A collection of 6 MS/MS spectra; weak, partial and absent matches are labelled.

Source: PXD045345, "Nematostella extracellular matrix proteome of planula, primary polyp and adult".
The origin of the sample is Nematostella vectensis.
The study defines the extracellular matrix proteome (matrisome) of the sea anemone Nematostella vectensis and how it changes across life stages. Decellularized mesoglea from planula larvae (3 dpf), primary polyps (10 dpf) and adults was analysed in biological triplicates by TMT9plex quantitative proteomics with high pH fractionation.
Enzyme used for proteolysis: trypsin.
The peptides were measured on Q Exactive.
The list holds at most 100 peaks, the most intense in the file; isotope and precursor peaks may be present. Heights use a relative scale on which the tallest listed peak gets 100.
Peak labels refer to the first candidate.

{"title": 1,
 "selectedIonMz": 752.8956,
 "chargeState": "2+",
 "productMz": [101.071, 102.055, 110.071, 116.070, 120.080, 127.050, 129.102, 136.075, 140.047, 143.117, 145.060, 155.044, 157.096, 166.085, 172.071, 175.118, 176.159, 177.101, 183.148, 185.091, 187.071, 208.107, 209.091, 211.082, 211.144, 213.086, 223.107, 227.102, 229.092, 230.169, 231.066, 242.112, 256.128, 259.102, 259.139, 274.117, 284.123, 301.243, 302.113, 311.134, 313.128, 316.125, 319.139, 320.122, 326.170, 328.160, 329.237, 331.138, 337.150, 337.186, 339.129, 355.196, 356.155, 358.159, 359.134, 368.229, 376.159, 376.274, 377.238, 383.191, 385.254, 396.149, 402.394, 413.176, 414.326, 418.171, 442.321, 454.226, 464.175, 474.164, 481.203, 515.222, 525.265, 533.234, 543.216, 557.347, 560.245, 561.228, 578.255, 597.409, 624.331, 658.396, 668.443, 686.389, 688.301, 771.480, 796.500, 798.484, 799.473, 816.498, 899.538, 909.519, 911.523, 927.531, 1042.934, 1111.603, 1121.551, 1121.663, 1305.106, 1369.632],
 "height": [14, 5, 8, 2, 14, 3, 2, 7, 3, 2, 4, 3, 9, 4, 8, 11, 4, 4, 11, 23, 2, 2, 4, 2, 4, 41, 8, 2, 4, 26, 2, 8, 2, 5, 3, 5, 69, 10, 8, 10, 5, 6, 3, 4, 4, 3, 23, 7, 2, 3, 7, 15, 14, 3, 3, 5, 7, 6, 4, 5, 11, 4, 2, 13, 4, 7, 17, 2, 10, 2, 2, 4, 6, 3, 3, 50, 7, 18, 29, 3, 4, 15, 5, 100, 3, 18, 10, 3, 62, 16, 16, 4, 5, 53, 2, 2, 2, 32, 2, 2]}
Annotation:
y(1)+ +F	166.085
y(2)+ +G	223.107
y(3)+ +N	337.150
y(5)+ +SG	481.203
y(6)+ +P	578.255
b(1)+ +[TMT6plex]-V	329.237
b(2)+ +I	442.321
b(3)+ +D	557.347
b(4)+ +E	686.389
b(5)+ +I	799.473
b(6)+ +Q	927.531
y(3)-H2O+	319.139
y(3)-NH3+	320.122
y(4)-H2O+	376.159
y(5)-NH3+	464.175
y(6)-H2O+	560.245
y(6)-NH3+	561.228
y(7)-H2O+	688.301
b(6)-H2O+	909.519
a(1)+	301.243
a(2)+	414.326
a(4)+	658.396
a(5)+	771.480
a(6)+	899.538
int(SG-H2O)	127.050
int(SG)	145.060
int(PS-CO)	157.096
int(GN)	172.071
int(PS)	185.091
int(GNG)	229.092
int(PSG)	242.112
int(SGN)	259.102
int(SGNG)	316.125
int(PSGN)	356.155
int(IDE)	358.159
int(PSGNG)	413.176
immonium Q	101.071
immonium E	102.055
immonium F	120.080
whole tag	230.169
Possible peptides:
- [TMT6plex]-VIDEIQPSGNGF: 0.99
Error: -0.4 ppm
Bonds covered: 10 of 11
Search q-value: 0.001

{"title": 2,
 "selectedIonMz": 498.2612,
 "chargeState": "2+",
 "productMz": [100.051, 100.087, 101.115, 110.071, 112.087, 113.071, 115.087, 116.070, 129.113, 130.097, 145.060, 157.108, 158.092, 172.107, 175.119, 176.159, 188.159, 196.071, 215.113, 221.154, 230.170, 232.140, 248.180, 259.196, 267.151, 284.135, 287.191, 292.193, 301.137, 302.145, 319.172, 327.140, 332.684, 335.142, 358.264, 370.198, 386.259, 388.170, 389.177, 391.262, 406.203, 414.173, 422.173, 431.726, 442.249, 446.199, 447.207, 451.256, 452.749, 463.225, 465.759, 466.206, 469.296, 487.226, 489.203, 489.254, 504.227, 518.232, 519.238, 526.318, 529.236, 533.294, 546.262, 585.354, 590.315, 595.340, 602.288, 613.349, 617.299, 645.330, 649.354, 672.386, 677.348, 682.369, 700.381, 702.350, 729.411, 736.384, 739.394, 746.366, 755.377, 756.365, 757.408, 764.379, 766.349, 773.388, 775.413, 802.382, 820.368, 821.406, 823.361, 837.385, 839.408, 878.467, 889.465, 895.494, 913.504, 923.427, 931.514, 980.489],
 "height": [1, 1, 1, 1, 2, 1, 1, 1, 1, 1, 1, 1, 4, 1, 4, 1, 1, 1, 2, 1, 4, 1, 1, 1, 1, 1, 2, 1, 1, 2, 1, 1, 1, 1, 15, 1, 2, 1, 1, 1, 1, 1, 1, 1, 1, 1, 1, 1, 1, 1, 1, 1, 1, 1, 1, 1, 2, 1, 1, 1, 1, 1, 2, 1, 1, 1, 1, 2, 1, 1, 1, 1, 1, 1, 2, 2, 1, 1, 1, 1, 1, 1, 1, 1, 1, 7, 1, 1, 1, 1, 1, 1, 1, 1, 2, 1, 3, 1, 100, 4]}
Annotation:
y(1)+ +R	175.119
y(2)+ +G	232.140
y(3)+ +S	319.172
y(4)+ +S	406.203
y(5)+ +G	463.225
b(1)+ +[TMT6plex]-G	287.191
b(2)+ +V	386.259
b(3)+ +M[Oxidation]	533.294
b(4)+ +G	590.315
b(5)+ +S	677.348
b(6)+ +S	764.379
b(7)+ +G	821.406
y(1)-H2O+	157.108
y(1)-NH3+	158.092
y(2)-NH3+	215.113
y(3)-NH3+	302.145
y(4)-NH3+	389.177
y(5)-NH3+	446.199
y(6)-CH4SO+	546.262
y(7)-CH4SO+	645.330
b(3)-CH4SO+	469.296
b(4)-CH4SO+	526.318
b(5)-CH4SO+	613.349
b(6)-CH4SO+	700.381
b(6)-H2O+	746.366
b(7)-CH4SO+	757.408
a(1)+	259.196
a(2)+	358.264
a(5)+	649.354
a(6)+	736.384
p-H2O++	489.254
immonium R-NH3	112.087
immonium R	129.113
whole tag	230.170
Possible peptides:
- [TMT6plex]-GVM[Oxidation]GSSGR: 0.80

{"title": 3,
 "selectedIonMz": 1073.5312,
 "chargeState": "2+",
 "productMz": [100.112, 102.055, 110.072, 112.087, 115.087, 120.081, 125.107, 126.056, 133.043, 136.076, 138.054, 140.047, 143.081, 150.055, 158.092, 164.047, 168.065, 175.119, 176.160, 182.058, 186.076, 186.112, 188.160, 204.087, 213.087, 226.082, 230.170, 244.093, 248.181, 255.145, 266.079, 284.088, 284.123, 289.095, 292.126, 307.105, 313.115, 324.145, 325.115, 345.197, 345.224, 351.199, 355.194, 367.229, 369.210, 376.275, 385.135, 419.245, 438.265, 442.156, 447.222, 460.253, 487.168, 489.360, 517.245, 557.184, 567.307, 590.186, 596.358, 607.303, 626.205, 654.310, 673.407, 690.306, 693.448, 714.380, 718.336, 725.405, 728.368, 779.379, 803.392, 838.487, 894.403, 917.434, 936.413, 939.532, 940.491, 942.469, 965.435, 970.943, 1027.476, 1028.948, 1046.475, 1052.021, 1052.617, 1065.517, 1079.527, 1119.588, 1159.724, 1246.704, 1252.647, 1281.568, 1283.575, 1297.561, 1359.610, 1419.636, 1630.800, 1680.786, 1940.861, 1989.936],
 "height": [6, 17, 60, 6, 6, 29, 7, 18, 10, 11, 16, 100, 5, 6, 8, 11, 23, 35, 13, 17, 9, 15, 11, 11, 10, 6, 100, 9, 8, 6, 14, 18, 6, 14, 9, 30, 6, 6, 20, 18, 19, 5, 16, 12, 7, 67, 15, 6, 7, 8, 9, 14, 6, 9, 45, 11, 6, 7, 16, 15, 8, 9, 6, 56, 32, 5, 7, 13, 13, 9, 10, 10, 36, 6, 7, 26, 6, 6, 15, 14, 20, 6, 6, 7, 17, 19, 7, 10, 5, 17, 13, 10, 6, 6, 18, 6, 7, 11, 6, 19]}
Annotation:
y(1)+ +K[TMT6plex]	376.275
y(2)+ +I	489.360
y(4)+ +GF	693.448
y(9)+	1252.647
b(1)+ +[TMT6plex]-D	345.197
b(3)+ +GD	517.245
b(5)+ +YV	779.379
b(6)+ +D	894.403
b(7)+ +A	965.435
y(7)-NH3+	1065.517
immonium F	120.081
immonium C(cam)	133.043
immonium Y	136.076
whole tag	230.170
Possible peptides:
- [TMT6plex]-DGDYVDAVNC[Carbamidomethyl]N[Deamidated]GFIK[TMT6plex]: 0.98
Error: +1.1 ppm
Bonds covered: 8 of 14

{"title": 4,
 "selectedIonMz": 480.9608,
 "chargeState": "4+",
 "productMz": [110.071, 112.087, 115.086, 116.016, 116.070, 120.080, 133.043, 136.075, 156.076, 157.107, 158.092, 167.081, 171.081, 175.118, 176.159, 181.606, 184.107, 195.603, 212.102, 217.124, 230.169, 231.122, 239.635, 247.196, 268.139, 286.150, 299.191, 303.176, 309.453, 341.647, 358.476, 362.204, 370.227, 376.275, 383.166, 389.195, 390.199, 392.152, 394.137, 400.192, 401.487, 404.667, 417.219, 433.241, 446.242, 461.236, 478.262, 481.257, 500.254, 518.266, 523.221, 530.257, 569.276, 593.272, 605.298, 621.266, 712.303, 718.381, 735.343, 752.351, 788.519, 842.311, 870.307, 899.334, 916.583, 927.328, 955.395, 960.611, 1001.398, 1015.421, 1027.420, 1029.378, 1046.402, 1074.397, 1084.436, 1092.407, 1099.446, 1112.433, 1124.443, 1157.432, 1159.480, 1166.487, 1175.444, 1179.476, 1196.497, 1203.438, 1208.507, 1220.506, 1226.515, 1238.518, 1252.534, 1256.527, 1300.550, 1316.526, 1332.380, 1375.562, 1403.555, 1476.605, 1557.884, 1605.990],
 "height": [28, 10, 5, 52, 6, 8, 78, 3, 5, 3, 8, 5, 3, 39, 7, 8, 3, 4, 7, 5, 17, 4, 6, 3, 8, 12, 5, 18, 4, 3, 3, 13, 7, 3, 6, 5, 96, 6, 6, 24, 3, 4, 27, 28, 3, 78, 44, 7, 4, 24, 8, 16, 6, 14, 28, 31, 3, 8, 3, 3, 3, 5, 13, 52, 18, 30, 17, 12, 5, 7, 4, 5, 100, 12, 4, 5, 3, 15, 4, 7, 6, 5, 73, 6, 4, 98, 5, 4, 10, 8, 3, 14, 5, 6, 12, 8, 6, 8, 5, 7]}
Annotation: none
Possible peptides: not identified

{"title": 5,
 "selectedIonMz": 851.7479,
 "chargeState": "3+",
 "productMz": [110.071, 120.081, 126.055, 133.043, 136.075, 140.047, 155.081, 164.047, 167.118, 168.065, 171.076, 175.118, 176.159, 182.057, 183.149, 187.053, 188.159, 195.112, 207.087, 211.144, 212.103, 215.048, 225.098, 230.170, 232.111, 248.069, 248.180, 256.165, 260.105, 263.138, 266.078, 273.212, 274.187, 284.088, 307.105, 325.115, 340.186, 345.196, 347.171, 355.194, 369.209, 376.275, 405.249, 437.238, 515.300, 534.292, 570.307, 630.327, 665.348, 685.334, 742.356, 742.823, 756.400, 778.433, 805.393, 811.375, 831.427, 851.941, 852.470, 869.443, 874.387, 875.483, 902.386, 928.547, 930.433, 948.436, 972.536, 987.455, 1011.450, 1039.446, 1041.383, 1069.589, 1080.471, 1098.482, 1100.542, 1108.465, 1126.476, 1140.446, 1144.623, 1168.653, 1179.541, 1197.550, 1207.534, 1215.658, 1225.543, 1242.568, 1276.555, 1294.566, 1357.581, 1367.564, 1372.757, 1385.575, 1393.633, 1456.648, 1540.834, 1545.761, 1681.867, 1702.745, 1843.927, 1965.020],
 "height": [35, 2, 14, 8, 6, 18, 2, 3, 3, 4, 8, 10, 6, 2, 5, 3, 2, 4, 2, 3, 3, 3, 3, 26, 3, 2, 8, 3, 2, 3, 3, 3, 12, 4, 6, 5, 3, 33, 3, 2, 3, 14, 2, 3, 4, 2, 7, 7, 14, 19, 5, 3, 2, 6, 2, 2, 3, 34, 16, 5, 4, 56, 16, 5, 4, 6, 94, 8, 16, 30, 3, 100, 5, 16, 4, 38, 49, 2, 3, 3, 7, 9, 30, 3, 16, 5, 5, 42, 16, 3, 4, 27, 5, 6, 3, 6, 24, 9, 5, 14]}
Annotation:
y(1)+ +K[TMT6plex]	376.275
y(3)+ +EC[Carbamidomethyl]	665.348
y(4)+ +L	778.433
y(5)+ +P	875.483
y(6)+ +P	972.536
y(7)+ +P	1069.589
y(8)+ +V	1168.653
b(1)+ +[TMT6plex]-D	345.196
b(3)+ +PQ	570.307
b(4)+ +N[Deamidated]	685.334
b(5)+ +G	742.356
b(6)+ +C[Carbamidomethyl]	902.386
b(7)+ +H	1039.446
b(8)+ +S	1126.476
b(9)+ +V	1225.543
b(10)+ +C[Carbamidomethyl]	1385.575
b(11)++ +V	742.823
b(8)-H2O+	1108.465
b(9)-H2O+	1207.534
b(10)-H2O+	1367.564
b(17)-H2O++	1080.471
a(6)+	874.387
a(7)+	1011.450
a(8)+	1098.482
a(9)+	1197.550
a(10)+	1357.581
int(PP-CO)	167.118
int(PL-CO)	183.149
int(PP)	195.112
int(HS-H2O)	207.087
int(PL)	211.144
int(HS)	225.098
int(VC[Carbamidomethyl]-CO)	232.111
int(VC[Carbamidomethyl])	260.105
int(PLE)	340.186
int(PPPL)	405.249
int(PPLE)	437.238
int(PPPLE)	534.292
immonium H	110.071
immonium C(cam)	133.043
whole tag	230.170
Possible peptides:
- [TMT6plex]-DPQN[Deamidated]GC[Carbamidomethyl]HSVC[Carbamidomethyl]VPPPLEC[Carbamidomethyl]K[TMT6plex]: 0.99
Error: -0.3 ppm
Bonds covered: 15 of 17
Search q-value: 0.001

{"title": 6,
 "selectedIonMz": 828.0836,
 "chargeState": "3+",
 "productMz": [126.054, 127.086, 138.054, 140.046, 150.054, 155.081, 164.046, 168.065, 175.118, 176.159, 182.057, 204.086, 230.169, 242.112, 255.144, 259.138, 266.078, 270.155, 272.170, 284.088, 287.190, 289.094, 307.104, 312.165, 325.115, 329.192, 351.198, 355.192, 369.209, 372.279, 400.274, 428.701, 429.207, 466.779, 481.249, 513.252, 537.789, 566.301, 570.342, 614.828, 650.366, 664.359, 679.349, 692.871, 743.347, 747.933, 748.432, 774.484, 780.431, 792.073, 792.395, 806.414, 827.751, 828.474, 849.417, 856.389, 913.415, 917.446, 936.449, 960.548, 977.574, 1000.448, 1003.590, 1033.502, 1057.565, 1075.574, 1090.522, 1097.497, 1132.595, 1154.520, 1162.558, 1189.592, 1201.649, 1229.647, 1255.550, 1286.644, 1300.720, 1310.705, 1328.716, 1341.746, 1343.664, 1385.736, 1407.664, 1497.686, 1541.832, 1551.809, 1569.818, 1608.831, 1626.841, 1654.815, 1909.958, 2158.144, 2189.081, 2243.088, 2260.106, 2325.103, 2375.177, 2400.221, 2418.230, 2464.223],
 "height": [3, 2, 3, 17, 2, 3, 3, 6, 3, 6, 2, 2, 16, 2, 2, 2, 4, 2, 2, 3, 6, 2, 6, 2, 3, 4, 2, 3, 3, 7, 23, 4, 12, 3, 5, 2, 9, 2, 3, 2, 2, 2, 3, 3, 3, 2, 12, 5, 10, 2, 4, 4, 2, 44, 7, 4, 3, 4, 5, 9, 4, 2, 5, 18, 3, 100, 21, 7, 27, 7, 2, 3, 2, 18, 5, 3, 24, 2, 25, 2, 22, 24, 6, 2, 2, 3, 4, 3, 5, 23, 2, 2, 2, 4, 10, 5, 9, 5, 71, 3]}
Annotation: none
Possible peptides: unidentified